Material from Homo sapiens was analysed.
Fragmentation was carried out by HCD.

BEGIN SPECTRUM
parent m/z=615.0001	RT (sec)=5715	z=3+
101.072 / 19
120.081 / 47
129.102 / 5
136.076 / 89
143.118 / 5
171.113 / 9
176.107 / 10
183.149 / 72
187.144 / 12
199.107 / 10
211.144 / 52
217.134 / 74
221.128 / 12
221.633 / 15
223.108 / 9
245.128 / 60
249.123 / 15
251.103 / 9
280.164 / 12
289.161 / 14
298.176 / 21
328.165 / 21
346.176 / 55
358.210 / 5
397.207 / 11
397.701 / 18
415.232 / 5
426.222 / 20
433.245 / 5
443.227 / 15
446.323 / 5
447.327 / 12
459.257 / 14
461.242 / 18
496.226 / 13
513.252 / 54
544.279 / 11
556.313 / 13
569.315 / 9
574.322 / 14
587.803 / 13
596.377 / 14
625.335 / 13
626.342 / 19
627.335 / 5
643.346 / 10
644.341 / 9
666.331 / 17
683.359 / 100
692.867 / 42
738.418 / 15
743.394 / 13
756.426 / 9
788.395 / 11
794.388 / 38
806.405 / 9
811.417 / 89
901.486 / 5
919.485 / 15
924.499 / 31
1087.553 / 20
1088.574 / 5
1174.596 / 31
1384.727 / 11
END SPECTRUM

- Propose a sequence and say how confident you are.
  LPFTPLSYIQGLSHRN
Est. probability: 99%

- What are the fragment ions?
  101.07 immonium Q, 120.08 immonium F, 136.08 immonium Y, 143.12 GL-CO internal, 171.11 GL internal, 183.15 a2, 199.11 TP internal, 211.14 b2, 217.13 PF-CO internal, 221.13 FT-CO internal, 223.11 SY-CO internal, 245.13 PF internal, 249.12 FT internal, 251.10 SY internal, 280.16 PLS-H2O internal, 289.16 y2, 298.18 PLS internal, 328.17 PFT-H2O internal, 346.18 PFT internal, 358.21 b3, 397.21 y7-H2O²⁺, 397.70 y7-NH3²⁺, 426.22 y3, 443.23 PFTP internal, 459.26 b4, 461.24 PLSY internal, 496.23 y4-NH3, 513.25 y4, 544.28 y9²⁺, 556.31 b5, 574.32 PLSYI internal, 587.80 y10²⁺, 626.34 y5, 643.35 PFTPLS internal, 644.34 y11²⁺, 666.33 y6-NH3, 683.36 y6, 692.87 y12²⁺, 738.42 b7-H2O, 743.39 y13²⁺, 756.43 b7, 794.39 y7-NH3, 811.42 y7, 901.49 b8-H2O, 919.49 b8, 924.50 y8, 1087.55 y9, 1174.60 y10, 1384.73 y12

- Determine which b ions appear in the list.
  b2, b3, b4, b5, b7 and b8.